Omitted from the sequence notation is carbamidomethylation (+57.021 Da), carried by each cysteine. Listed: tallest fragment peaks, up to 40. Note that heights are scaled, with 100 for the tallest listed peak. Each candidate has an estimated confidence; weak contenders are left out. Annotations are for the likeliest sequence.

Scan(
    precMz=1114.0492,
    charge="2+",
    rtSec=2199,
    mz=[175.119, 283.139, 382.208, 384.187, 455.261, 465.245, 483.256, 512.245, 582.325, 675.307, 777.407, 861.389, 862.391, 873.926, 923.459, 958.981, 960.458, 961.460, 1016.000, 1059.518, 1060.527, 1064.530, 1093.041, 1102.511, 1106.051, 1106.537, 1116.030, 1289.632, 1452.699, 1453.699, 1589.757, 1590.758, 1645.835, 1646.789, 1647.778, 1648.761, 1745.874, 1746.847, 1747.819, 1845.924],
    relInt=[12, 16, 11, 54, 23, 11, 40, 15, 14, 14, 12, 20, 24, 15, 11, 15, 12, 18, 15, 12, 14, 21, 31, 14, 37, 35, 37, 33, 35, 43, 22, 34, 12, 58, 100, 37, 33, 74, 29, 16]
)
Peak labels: 175.119 -> y1, 384.187 -> b4, 455.261 -> a5, 465.245 -> b5-H2O, 483.256 -> b5, 512.245 -> y4, 582.325 -> b6, 675.307 -> y5, 861.389 -> y6, 960.458 -> y7, 1059.518 -> y8, 1060.527 -> y8 M+1
Sequences that fit:
#1 TPNAVVGHYTQVVWYSSYR (0.99)
Formula: C103H147N27O29 | Calculated monoisotopic mass: 2226.0858 Da | Error: -0.9 ppm | Bond coverage: 9 of 18 | Neutral mass: 2226.084 Da | Order taken from the database: T1-A4, G7-Q11, S16-Y18

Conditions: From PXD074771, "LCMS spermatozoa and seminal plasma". Sampled organism(s): Equus caballus. Ejaculates separated into seminal plasma and sperm pellet; proteins digested and analysed by Vanquish nanoLC with Orbitrap Exploris 240 in DDA mode; Sequest HT search against horse UniProt proteome, 1% FDR. The sample: material: spermatozoa (semen pellet). The proteins had been digested by trypsin. Fragmentation by HCD.